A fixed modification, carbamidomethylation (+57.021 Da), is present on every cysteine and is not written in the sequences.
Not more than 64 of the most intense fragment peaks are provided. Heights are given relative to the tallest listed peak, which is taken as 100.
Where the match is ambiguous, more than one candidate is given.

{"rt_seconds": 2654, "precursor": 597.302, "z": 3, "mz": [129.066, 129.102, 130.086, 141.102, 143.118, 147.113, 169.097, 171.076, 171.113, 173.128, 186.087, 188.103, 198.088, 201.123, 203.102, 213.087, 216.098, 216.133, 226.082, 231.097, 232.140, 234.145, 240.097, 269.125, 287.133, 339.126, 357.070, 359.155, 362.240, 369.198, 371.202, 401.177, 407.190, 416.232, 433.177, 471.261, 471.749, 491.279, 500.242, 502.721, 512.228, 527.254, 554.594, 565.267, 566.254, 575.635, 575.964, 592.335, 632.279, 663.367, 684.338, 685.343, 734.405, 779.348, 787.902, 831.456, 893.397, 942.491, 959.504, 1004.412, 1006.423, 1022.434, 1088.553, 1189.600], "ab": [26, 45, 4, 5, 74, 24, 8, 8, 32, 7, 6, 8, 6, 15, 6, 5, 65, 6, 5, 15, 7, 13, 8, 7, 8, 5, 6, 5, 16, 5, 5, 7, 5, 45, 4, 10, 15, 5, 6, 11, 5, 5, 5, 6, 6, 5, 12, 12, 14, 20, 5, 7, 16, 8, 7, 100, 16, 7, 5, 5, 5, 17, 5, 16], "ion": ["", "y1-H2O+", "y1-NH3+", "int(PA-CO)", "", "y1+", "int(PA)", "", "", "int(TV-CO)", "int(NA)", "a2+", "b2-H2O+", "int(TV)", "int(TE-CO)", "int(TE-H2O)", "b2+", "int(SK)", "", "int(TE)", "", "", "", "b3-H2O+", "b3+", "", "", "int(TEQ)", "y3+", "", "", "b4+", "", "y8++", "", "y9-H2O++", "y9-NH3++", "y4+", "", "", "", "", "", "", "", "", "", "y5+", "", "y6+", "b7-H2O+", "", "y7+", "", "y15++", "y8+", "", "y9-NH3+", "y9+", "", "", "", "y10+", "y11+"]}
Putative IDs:
- TNANTVTEQPAATESKK [0.98]
Modified residues: none | Formula: C73H124N22O30 | From protein: PID domain-containing protein (TRIADDRAFT_58883, B3S3X8) | Observed mass: 1788.884 Da
Likely also present: AVENFCTHSK/2 at m/z 596.77, with 171.11 is b2+; 234.15 is y2+; 371.20 is y3+; 632.28 is y5+; 779.35 is y6+; 893.40 is y7+; 1022.43 is y8+

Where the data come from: Sample source (organism): Trichoplax sp. H2. Sample details: material: whole animals. Peptides were produced with trypsin as the protease. These are HCD spectra acquired on Q Exactive.